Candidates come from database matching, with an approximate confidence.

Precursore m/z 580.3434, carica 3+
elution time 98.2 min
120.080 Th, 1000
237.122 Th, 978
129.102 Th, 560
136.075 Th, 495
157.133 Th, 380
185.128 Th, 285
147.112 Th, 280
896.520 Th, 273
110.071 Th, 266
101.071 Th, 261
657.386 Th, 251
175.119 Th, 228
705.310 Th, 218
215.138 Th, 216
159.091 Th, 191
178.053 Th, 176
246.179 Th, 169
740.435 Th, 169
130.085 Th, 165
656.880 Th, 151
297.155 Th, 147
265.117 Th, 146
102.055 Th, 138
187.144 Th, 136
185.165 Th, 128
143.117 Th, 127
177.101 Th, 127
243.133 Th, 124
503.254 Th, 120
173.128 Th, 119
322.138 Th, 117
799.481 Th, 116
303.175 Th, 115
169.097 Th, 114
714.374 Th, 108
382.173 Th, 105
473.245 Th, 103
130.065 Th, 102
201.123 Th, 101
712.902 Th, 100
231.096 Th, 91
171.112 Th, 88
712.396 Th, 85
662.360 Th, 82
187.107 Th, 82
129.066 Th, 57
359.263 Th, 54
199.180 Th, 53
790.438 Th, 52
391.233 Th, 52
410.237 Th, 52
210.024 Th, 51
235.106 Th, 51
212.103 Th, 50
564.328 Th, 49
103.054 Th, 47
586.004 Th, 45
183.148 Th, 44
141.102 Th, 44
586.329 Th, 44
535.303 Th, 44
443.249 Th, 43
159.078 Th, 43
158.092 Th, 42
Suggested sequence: IAIEPAQLLKGDIMVK
P(correct): 90%
Lower-ranked matches: none close
Modifications: none
Monoisotopic mass: 1738.0063 Da
Matched intensity: 27%
Backbone bonds with an ion: 7 of 15
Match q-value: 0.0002
Source protein: Tensin-3 (Tns3, Q5SSZ5)
Residues: 228-243
Residues whose order the peaks leave open: I1-A2, I3-E4, P5-L9, D12-M14
Assigned peaks: y1 147.112, y2 246.179, y5++ 303.175, y6 662.360, y7 790.438, y12++ 656.880, b2 185.128, y1-H2O 129.102, y1-NH3 130.085, y10-NH3++ 564.328, y13-H2O++ 712.396, y13-NH3++ 712.902, a2 157.133, imm. Q 101.071, imm. E 102.055

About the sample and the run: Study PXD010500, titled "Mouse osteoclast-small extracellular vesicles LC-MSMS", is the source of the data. The analysed material came from Mus musculus. Recorded for this sample: strain: RAW264.7; material: small extracellular vesicles from maturing osteoclasts; treatment: RANKL 100 ng/mL and M-CSF 10 ng/mL; medium: alpha-MEM with 10% FBS; extract: 100,000 g pellet, tryptic digest. The digesting enzyme was trypsin. Measured on Q Exactive.